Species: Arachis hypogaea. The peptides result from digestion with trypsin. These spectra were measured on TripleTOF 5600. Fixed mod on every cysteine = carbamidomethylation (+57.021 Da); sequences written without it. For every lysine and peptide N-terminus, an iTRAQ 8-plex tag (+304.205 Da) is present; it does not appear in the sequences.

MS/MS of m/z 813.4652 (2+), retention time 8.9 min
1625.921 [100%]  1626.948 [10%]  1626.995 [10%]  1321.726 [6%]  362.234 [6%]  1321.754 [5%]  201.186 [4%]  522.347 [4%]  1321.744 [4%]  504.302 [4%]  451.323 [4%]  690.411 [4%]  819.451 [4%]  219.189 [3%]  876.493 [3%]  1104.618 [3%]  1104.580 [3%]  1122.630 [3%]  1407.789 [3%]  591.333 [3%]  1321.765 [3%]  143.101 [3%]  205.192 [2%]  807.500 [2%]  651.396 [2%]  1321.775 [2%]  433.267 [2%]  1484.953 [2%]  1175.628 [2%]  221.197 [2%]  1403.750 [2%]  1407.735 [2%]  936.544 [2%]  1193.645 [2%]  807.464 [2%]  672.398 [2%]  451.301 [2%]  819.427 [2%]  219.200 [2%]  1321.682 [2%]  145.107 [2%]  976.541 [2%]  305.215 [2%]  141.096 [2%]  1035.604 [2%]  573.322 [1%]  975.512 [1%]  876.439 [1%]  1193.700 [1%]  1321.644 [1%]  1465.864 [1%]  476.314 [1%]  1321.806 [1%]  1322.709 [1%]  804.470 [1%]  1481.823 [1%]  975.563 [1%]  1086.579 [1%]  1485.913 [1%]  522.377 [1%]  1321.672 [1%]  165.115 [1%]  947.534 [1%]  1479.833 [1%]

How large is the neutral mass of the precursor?
Computed: 1624.916 Da. Method: (m/z − 1.00728) × 2.

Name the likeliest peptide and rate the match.
GAASVEGVEAK
Posterior probability: 99%
Close rivals: -

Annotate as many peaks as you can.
{"parent+": 1625.92, "b1+": 362.23, "y2+": 522.35, "b3+": 504.30, "y1+": 451.32, "b5+": 690.41, "b6+": 819.45, "y8-H2O+": 1104.62, "b9+": 1104.58, "y8+": 1122.63, "b4+": 591.33, "y5+": 807.50, "y3+": 651.40, "b2+": 433.27, "b10+": 1175.63, "y6+": 936.54, "y9+": 1193.65, "b5-H2O+": 672.40, "tag ion": 305.22, "y7+": 1035.60, "b4-H2O+": 573.32, "a3+": 476.31, "parent-H2O++": 804.47, "b9-H2O+": 1086.58}